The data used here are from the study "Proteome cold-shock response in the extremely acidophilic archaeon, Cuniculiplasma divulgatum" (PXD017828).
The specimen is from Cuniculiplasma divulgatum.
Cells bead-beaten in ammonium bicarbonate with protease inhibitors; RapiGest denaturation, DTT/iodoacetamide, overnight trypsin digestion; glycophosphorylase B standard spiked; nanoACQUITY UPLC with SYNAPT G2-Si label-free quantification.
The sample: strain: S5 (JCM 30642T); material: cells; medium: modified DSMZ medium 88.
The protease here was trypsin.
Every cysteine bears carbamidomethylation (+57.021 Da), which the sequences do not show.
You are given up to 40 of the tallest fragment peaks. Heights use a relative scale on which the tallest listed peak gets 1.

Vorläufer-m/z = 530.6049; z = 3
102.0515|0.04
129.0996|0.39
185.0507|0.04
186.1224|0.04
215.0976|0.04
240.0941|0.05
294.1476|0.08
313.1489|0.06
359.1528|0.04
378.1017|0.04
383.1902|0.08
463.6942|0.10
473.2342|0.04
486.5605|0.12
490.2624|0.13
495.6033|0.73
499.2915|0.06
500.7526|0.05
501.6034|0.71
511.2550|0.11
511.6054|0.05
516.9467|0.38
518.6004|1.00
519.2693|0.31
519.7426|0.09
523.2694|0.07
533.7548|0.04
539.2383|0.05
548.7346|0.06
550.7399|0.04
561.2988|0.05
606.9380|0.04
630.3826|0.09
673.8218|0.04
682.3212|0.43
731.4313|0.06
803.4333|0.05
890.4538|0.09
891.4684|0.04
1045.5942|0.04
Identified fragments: y4 561.2988 | y6 +EI 803.4333 | y7 +S 890.4538 | y11++ 682.3212 | y8-H2O++ 500.7526
Possible identities:
1) LLESEQSEIEKER (0.90)
PTMs: none
Formula: C66H112N18O27
Theoretical neutral mass: 1588.7944 Da
Precursor mass error: -1.0 ppm
Backbone bonds with an ion: 4 of 12
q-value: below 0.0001
Protein: Serine--tRNA ligase (serS, A0A1N5SXE7)
Location: 85-97
Neutral mass: 1588.793 Da